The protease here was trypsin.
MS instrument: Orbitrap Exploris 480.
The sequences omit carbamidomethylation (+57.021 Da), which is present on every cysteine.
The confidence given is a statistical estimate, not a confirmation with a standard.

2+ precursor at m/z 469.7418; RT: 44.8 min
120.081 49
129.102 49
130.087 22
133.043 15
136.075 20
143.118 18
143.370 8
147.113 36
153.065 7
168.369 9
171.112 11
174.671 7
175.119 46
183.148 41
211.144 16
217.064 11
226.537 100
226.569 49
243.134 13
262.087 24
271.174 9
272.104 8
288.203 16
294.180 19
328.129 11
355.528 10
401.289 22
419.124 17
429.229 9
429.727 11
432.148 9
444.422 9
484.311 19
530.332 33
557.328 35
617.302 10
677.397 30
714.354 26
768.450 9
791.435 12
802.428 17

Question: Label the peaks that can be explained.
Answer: 120.081 = immonium F, 175.119 = y1, 262.087 = b2, 271.174 = y2-NH3, 288.203 = y2, 401.289 = y3, 530.332 = y4, 677.397 = y5, 791.435 = y6

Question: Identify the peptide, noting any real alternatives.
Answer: M[+15.9949]NFEIIR
Certainty: 0.99
Competing matches: none

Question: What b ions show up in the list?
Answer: b2.